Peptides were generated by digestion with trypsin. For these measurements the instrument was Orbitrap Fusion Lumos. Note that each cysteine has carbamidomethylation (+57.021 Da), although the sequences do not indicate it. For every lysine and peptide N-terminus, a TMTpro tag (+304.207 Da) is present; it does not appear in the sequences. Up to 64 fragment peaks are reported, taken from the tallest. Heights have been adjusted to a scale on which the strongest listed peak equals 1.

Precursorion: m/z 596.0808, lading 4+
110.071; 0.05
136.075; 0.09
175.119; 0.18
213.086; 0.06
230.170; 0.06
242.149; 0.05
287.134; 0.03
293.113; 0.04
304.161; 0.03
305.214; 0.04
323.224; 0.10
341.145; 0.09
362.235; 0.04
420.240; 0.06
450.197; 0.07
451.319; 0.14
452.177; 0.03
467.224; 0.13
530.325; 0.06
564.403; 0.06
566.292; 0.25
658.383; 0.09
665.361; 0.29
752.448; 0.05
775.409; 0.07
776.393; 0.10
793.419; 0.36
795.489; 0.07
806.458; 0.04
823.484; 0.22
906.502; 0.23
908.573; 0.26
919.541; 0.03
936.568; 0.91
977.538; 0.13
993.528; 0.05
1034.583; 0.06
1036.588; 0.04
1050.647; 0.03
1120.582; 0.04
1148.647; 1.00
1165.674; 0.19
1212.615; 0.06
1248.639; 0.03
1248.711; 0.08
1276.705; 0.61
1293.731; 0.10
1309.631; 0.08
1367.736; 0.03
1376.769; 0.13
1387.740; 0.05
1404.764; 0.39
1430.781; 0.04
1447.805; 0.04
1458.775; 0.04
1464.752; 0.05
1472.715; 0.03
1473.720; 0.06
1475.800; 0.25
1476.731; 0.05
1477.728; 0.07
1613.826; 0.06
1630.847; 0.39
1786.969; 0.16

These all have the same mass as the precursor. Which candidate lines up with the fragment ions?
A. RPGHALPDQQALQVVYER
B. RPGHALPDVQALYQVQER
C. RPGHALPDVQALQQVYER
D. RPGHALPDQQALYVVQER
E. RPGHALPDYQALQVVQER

Select A (RPGHALPDQQALQVVYER). The matched b and y ions number 15 for A, 6 for B, 8 for C, 12 for D and 6 for E.

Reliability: 99%
Fragment matches: H immonium 110.07; Y immonium 136.08; y1 175.12; internal PD 213.09; internal LQ 242.15; y2-NH3 287.13; internal YE 293.11; y2 304.16; cleaved tag 305.21; internal PDQ 341.15; y3-NH3 450.20; y3 467.22; y4 566.29; y5 665.36; b4 752.45; y6-H2O 775.41; y6-NH3 776.39; y6 793.42; a5 795.49; b5-NH3 806.46; b5 823.48; y7 906.50; a6 908.57; b6-NH3 919.54; b6 936.57; y8 977.54; b8 1148.65; a9 1248.71; b9 1276.71; a10 1376.77; b10-NH3 1387.74; b10 1404.76; a11 1447.81; b11-NH3 1458.78; b11 1475.80